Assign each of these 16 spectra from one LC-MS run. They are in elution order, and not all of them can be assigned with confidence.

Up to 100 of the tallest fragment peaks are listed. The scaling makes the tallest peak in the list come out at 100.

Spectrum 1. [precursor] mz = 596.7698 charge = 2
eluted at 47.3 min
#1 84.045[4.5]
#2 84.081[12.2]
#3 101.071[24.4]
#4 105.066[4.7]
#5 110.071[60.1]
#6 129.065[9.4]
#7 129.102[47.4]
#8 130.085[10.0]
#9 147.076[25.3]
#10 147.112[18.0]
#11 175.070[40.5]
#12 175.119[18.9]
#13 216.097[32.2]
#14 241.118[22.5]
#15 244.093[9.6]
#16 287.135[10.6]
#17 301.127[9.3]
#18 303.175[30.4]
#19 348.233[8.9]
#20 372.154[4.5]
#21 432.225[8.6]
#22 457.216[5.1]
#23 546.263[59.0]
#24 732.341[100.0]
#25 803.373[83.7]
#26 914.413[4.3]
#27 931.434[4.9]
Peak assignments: 84.045 (imm(E-H2O)), 101.071 (imm(Q)), 147.076 (a2), 175.070 (b2), 175.119 (y1), 216.097 (int(SQ)), 244.093 (b3-H2O), 287.135 (int(SQA)), 301.127 (int(WN)), 303.175 (y2), 372.154 (b4-H2O), 432.225 (y3), 457.216 (y7-H2O(2+)), 546.263 (y4), 732.341 (y5), 803.373 (y6), 914.413 (y7-NH3), 931.434 (y7)
Best match: SSSQAWNEQR
ID confidence: 99%

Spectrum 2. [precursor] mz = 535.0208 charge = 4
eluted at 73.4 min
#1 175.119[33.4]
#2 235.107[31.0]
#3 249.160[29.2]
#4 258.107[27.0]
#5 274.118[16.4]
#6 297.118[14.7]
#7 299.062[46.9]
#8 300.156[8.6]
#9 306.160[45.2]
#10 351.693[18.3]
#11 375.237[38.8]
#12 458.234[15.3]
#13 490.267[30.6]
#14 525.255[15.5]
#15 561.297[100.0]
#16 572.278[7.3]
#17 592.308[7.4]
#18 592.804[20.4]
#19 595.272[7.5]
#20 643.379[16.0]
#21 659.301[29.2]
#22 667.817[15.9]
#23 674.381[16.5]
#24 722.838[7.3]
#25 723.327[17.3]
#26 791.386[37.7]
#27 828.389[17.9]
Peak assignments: 175.119 (y1), 300.156 (int(IAD)), 375.237 (y3), 490.267 (y4), 561.297 (y5), 595.272 (b10-NH3(2+)), 659.301 (b11-NH3(2+)), 667.817 (b11(2+)), 674.381 (y6), 722.838 (b12-H2O(2+)), 723.327 (b12-NH3(2+))
Best match: QNLQHQDRDAQQIADISR at M+1
ID confidence: 90%

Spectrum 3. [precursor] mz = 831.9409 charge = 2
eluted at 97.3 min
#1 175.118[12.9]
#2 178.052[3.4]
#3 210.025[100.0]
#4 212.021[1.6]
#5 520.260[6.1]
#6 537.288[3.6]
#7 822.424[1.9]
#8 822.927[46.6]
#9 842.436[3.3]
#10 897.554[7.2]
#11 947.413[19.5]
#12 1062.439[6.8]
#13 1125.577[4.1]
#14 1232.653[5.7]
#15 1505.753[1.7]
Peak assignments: 175.118 (y1), 520.260 (y4-NH3), 537.288 (y4), 822.927 (prec-NH3(2+)), 842.436 (b7), 1125.577 (b10), 1232.653 (y11)
Best match: RC[Carbamidomethyl]LPMLAPSVPHQR at M+1
ID confidence: 90%

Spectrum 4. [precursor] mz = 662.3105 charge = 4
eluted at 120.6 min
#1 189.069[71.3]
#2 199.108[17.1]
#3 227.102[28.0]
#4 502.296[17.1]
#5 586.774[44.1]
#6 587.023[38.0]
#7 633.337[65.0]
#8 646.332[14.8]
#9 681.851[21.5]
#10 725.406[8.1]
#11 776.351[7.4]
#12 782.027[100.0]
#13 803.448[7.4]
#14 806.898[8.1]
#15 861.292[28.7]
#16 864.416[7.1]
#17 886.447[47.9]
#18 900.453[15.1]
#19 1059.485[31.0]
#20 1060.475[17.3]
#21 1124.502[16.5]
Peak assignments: 189.069 (b2), 199.108 (int(PE-CO)), 227.102 (int(PE)), 586.774 (y20(4+)), 587.023 (y20(4+) isotope), 646.332 (y11(2+)), 681.851 (y12(2+)), 725.406 (y6), 782.027 (y20(3+)), 806.898 (y14(2+)), 1059.485 (y18(2+))
Best match: MGLPEEDFNSYATHRGDHLTAQR at M+1
ID confidence: 85%
Not ruled out: something else - 15%

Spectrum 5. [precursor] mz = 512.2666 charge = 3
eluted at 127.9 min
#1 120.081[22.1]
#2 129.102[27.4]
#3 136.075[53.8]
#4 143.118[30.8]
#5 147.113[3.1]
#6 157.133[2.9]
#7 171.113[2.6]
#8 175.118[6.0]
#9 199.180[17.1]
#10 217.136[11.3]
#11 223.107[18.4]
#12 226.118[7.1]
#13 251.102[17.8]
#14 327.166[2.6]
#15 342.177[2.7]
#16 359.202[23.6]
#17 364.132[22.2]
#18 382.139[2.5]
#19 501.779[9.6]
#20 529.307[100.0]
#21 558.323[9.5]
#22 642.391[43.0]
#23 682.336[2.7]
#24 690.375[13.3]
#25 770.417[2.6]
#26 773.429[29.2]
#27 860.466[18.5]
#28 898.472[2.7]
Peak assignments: 120.081 (imm(F)), 136.075 (imm(Y)), 143.118 (a2), 171.113 (b2), 175.118 (y1), 682.336 (y11(2+)), 770.417 (y6), 898.472 (y7)
Best match: GLVDNHQFYLATR at M+1
ID confidence: 45%
Not ruled out: GIVDNHQFYLATR at M+1 - 20%; something else - 35%

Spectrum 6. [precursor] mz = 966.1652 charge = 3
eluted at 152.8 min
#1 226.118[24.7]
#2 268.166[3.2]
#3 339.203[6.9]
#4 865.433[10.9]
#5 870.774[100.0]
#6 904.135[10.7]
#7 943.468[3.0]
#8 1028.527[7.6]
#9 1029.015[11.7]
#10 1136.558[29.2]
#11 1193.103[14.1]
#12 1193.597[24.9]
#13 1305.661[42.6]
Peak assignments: 268.166 (b3-H2O), 339.203 (int(PQL)), 870.774 (y25(3+)), 943.468 (y18(2+)), 1028.527 (y20(2+)), 1136.558 (y22(2+)), 1193.103 (y23(2+)), 1193.597 (y23(2+) isotope), 1305.661 (y25(2+))
Best match: VSVPQLSEGLC[Carbamidomethyl]GASRPGHFEGVATVVNK at M+1
ID confidence: 60%
Not ruled out: something else - 40%

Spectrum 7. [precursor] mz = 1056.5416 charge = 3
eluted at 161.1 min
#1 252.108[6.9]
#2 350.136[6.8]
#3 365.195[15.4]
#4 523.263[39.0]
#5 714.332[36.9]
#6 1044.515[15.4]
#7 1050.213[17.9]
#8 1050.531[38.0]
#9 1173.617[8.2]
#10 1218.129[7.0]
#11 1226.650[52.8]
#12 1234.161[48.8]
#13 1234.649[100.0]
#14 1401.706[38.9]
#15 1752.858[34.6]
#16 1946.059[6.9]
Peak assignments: 252.108 (b3), 365.195 (b4), 714.332 (b7), 1050.213 (prec-NH3(3+)), 1218.129 (y22-NH3(2+)), 1226.650 (y22(2+))
Best match: GHGLPHDPFNAIVGPRPIGWISSQDREGR at M+2
ID confidence: 60%
Not ruled out: something else - 40%

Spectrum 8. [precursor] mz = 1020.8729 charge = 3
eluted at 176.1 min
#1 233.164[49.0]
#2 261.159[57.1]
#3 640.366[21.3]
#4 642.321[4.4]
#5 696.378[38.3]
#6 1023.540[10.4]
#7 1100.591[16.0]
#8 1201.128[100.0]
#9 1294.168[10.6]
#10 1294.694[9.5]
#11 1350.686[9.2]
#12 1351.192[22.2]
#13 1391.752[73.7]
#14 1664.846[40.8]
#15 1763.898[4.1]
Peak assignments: 233.164 (a2), 261.159 (b2), 642.321 (b6-NH3), 696.378 (y13(2+)), 1023.540 (y9), 1201.128 (y23(2+)), 1294.694 (y12), 1350.686 (y26(2+)), 1351.192 (y26(2+) isotope), 1391.752 (y13), 1664.846 (y16), 1763.898 (y17)
Best match: LFVNGQPVAEQLVGSEPGTLGSAQLYKEK at M+1
ID confidence: 65%
Not ruled out: LFVN[Deamidated]GQPVAEQLVGSEPGTLGSAQLYKEK - 20%

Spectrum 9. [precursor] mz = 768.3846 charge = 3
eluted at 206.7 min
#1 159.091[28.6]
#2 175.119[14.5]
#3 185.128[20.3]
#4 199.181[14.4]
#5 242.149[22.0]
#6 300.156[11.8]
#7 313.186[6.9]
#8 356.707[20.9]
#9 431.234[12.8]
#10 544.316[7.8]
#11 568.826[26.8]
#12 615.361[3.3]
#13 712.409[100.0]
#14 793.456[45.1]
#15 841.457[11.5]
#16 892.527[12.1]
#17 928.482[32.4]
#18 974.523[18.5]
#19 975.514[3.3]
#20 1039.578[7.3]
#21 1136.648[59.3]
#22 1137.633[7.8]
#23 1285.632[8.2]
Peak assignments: 159.091 (imm(W)), 175.119 (y1), 185.128 (int(AL)), 242.149 (b2), 313.186 (b3), 356.707 (y7(2+)), 431.234 (y4), 544.316 (y5), 615.361 (y6), 712.409 (y7), 841.457 (y8), 928.482 (y9), 1285.632 (y12)
Best match: LQAWGFNTVGNWSEPALGQAR at M+1
ID confidence: 98%

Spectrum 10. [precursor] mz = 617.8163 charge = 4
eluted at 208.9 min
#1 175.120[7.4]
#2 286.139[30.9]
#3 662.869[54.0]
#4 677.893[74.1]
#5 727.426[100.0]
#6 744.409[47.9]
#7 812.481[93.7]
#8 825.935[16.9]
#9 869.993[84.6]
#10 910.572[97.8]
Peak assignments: 175.120 (y1), 662.869 (y12(2+)), 744.409 (y13(2+)), 825.935 (y14(2+)), 910.572 (y8)
Best match: QNNVDFVYYGGYHPELGLILR at M+1
ID confidence: 85%
Not ruled out: something else - 15%

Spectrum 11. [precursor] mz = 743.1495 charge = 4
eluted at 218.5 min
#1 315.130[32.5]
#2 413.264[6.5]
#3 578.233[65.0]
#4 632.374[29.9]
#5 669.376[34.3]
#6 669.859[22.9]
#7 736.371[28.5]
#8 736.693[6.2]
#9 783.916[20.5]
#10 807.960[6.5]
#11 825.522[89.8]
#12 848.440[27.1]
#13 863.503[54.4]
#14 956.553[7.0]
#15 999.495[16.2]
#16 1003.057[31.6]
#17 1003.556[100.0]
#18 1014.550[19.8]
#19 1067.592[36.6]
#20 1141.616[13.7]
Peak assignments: 413.264 (y7(2+)), 669.859 (b13(2+)), 783.916 (b15(2+)), 825.522 (y7), 848.440 (b16(2+)), 956.553 (y8)
Best match: IGKIEHANGGTLFLDEVESMPINLQIK at M+3
ID confidence: 30%
Not ruled out: IGKIEHANGGTLFLDEVESMPLNLQIK at M+3 - 30%; something else - 40%

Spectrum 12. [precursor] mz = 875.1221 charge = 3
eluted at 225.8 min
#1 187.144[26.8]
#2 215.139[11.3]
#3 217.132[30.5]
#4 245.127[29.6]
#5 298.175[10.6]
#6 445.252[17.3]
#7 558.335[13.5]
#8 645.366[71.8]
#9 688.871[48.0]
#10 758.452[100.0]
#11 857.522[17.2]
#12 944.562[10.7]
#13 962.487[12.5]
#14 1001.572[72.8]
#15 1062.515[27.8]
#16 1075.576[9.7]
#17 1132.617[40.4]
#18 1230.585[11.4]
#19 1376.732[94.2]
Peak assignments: 187.144 (a2), 215.139 (b2), 217.132 (int(PF-CO)), 245.127 (int(PF)), 298.175 (b3-H2O), 445.252 (y4), 558.335 (y5), 645.366 (y6), 688.871 (y13(2+)), 758.452 (y7), 857.522 (y8), 944.562 (y9), 1001.572 (y10), 1062.515 (b10), 1132.617 (y11), 1376.732 (y13)
Best match: TITVGAFDEQP[Oxidation]APFMGSVISLQAAR at M+1
ID confidence: 80%
Not ruled out: TITVGAFDEQPAPFM[Oxidation]GSVISLQAAR at M+1 - 5%

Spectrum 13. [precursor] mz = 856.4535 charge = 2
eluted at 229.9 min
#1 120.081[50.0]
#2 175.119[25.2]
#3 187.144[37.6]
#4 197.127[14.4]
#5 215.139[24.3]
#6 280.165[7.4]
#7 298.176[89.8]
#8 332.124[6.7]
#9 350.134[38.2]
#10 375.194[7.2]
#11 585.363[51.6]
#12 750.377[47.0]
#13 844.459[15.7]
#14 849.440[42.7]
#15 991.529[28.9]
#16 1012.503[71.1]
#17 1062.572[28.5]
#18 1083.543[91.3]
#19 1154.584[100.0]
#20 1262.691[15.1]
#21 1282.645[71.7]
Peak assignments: 120.081 (imm(F)), 175.119 (y1), 187.144 (a2), 197.127 (b2-H2O), 215.139 (b2), 298.176 (b3-H2O), 375.194 (y3), 750.377 (y6), 844.459 (b8-H2O), 849.440 (y7), 1012.503 (y8), 1083.543 (y9), 1154.584 (y10), 1282.645 (y11)
Best match: ITTLQAAYVFLDAER at M+1
ID confidence: 99%

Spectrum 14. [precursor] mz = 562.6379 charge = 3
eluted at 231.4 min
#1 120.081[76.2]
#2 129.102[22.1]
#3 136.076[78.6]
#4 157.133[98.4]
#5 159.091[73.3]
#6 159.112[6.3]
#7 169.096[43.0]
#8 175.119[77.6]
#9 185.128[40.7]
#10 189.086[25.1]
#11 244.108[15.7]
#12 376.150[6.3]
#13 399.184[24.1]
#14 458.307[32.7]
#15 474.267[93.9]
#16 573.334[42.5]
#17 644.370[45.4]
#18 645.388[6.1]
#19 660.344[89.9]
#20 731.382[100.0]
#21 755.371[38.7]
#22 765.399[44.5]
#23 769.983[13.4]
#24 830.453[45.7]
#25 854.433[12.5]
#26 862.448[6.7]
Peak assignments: 159.091 (imm(W)), 175.119 (y1), 244.108 (b2), 399.184 (int(PTAE)), 474.267 (y4), 660.344 (y5), 731.382 (y6), 755.371 (b7), 830.453 (y7), 854.433 (b8)
Best match: WGIPTAEVVAWGLER at M+2
ID confidence: 98%

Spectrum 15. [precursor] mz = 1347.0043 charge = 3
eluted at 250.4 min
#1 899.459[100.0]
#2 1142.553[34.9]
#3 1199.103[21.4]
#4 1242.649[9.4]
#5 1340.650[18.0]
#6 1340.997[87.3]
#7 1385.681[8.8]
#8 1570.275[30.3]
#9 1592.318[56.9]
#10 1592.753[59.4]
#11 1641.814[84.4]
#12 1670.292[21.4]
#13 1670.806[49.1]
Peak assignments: 899.459 (y8), 1142.553 (b20(2+)), 1199.103 (b21(2+)), 1340.650 (prec-H2O(3+)), 1340.997 (prec-NH3(3+)), 1385.681 (y12), 1570.275 (b28(2+)), 1641.814 (y15), 1670.292 (y30(2+)), 1670.806 (y30(2+) isotope)
Best match: ETLEILGVHC[Carbamidomethyl]FGYQASEIVHIGQAIMNQPGEQNNLK at M+1
ID confidence: 60%
Not ruled out: something else - 40%

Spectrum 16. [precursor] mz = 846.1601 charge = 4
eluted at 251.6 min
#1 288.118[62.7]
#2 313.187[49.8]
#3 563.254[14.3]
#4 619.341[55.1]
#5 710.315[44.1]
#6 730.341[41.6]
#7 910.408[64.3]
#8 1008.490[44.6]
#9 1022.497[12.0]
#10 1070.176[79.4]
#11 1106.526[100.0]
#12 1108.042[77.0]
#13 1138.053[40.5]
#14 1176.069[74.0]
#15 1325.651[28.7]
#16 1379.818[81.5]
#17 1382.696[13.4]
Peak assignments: 288.118 (b3), 563.254 (y4), 910.408 (y7), 1022.497 (y17(2+)), 1070.176 (y27(3+)), 1106.526 (y9), 1138.053 (b20(2+)), 1176.069 (y20(2+)), 1325.651 (y22(2+))
Best match: TADAC[Carbamidomethyl]VIWLHGLGADRYDFLPVAEFMQER at M+1
ID confidence: 90%

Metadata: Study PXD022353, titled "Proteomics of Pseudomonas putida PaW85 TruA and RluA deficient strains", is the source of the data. This one is from Pseudomonas putida KT2440. The study asks how loss of the tRNA pseudouridine synthases TruA or RluA changes the proteome of Pseudomonas putida, in relation to an elevated mutation frequency. Wild-type, truA deletion and rluA deletion strains were grown in three independent cultures each to mid-log phase and compared by label-free whole-cell proteomics. Conditions of this sample: strain: PaW85 (KT2440 isogenic); material: whole cells; genotype: rluA deletion; medium: M9 glucose + casamino acids; time: mid-log phase. The digestion used trypsin. MS instrument: LTQ Orbitrap XL.